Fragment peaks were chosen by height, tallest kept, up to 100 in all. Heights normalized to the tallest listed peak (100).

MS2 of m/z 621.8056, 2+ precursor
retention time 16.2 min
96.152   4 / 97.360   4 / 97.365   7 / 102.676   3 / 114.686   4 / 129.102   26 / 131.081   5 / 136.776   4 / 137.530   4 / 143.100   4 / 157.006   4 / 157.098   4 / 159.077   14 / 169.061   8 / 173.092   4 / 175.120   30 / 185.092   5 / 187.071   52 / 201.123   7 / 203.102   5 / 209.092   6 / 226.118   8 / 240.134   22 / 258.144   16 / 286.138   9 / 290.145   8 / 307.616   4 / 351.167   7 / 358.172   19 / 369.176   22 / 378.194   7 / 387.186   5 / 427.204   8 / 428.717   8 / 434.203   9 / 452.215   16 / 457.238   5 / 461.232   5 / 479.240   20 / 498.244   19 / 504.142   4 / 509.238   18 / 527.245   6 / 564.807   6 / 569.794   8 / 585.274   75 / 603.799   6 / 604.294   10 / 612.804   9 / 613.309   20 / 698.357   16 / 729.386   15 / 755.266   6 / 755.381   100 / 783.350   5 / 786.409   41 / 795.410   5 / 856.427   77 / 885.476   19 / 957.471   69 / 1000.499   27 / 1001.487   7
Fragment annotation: y1 +R = 175.120, y2 +D = 290.145, y3 +H = 427.204, y4 +A = 498.244, y5 +S = 585.274, y6 +I = 698.357, y7 +G = 755.381, y7++ = 378.194, y8 +T = 856.427, y8++ = 428.717, y9 +T = 957.471, y9++ = 479.240, b2 +EG = 187.071, b3 +V = 286.138, b4 +T = 387.186, b2-H2O = 169.061, b4-H2O = 369.176, b6-H2O = 527.245, a2 = 159.077, a3 = 258.144, parent-H2O++ = 612.804, int. GV-CO = 129.102, int. GV = 157.098, int. TT-H2O = 185.092, int. VT = 201.123, int. TT = 203.102
Best hit: EGVTTGISAHDR
Reliability: 99%
Modifications: none
Theoretical neutral mass: 1241.6000 Da
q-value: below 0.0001
Protein: 3,4-dihydroxy-2-butanone 4-phosphate synthase (ribB, A1B2B1)
Position in protein: 107-118
Species: Paracoccus denitrificans
Residues the ladder does not order: E1-G2

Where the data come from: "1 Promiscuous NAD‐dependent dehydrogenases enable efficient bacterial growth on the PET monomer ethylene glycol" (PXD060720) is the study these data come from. Taxon: Paracoccus denitrificans SD1. Experimental condition: material: cells. The enzyme used for digestion was trypsin. Which instrument and fragmentation? Orbitrap Exploris 480 and HCD.